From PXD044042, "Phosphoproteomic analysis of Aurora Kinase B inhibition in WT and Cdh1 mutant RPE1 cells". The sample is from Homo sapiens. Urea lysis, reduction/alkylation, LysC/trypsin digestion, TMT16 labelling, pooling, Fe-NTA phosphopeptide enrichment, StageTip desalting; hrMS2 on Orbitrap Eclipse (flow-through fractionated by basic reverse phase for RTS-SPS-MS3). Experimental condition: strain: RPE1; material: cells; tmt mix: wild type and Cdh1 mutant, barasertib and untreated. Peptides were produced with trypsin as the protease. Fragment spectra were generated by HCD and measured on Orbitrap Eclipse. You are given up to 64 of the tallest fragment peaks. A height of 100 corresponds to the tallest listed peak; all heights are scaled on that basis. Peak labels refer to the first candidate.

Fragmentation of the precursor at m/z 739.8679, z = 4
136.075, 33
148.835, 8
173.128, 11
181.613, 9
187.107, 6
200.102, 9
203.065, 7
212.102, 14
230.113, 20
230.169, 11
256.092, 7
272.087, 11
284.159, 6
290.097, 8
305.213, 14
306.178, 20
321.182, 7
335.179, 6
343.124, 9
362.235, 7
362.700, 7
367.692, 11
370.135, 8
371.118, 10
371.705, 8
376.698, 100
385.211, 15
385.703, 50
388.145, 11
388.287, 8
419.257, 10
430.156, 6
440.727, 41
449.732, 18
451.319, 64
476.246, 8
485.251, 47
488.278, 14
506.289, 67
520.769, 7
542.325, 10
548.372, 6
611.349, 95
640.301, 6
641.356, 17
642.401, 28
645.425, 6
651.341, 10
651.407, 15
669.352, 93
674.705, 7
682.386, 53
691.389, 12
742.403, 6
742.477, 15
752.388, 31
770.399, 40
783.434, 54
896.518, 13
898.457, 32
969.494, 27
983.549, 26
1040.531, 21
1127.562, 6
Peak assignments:
y(1) +K(tmtpro): 451.319
y(2) +C(cam): 611.349
y(2)^2: 306.178
y(3) +A: 682.386
y(4) +T: 783.434
y(5) +L: 896.518
y(6) +S: 983.549
b(1) +(tmtpro)-G: 362.235
b(2) +G: 419.257
b(3) +S: 506.289
b(4) +Y: 669.352
b(5) +T: 770.399
b(6) +Q: 898.457
b(7) +A: 969.494
b(8) +A: 1040.531
b(9) +S: 1127.562
b(3)-H2O: 488.278
b(4)-H2O: 651.341
b(5)-H2O: 752.388
a(4): 641.356
a(5): 742.403
int(VS): 187.107
int(QA): 200.102
int(SD): 203.065
int(TQ-H2O): 212.102
int(TQ): 230.113
int(SSD-H2O): 272.087
int(SSD): 290.097
int(QGSD): 388.145
Imm-Y: 136.075
cleaved tag: 305.213
Peptide matches:
- (tmtpro)-GGSYTQAASSDSAQGSDVSLTAC(cam)K(tmtpro) | 99%
PTMs: a TMTpro tag on the N-terminus, carbamidomethylation on C23 and a TMTpro tag on K24
Monoisotopic mass: 2955.4377 Da
Matched intensity: 62%
Backbone bonds with an ion: 15 of 23
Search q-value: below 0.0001
Protein match: HLA class I histocompatibility antigen, A alpha chain (HLA-A, P04439)
Position in protein: 341-364
Observed mass: 2955.442 Da
Order not shown by the fragments: S10-V18